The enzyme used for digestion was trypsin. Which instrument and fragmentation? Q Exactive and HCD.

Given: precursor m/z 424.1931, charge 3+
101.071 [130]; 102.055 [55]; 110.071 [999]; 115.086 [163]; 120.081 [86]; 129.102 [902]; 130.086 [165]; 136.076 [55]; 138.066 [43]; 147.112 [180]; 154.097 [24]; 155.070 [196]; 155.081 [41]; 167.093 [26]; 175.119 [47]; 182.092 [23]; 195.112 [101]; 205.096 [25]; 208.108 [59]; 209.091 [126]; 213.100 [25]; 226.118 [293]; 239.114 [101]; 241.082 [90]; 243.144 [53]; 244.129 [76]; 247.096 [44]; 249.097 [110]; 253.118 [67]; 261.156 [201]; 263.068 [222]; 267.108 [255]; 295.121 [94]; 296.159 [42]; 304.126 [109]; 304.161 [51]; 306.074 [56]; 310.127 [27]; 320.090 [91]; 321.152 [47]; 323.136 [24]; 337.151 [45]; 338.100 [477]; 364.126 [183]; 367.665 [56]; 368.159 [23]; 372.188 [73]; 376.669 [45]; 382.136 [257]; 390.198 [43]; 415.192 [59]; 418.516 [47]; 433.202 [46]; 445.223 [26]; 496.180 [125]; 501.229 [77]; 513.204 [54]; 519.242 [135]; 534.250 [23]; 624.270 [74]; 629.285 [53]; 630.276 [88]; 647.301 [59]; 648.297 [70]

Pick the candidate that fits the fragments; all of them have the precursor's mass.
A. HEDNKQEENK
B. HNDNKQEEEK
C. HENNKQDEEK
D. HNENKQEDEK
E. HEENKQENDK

Option A. For the b and y ions, the match counts are 11 for A, 2 for B, 2 for C, 1 for D and 3 for E.

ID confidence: 0.99
Matched peaks: y1 (147.112), y2 (261.156), y3 (390.198), y4 (519.242), y5 (647.301), y7 2+ (445.223), b2 (267.108), b3 (382.136), b4 (496.180), b5 (624.270), b6 2+ (376.669), y1-H2O (129.102), y1-NH3 (130.086), y2-H2O (243.144), y2-NH3 (244.129), y3-H2O (372.188), y4-H2O (501.229), y5-H2O (629.285), y5-NH3 (630.276), b2-H2O (249.097), b3-H2O (364.126), b5-NH3 2+ (304.126), b6-H2O 2+ (367.665), b6-NH3 2+ (368.159), a2 (239.114), precursor-NH3 3+ (418.516), imm. Q (101.071), imm. E (102.055), imm. H (110.071)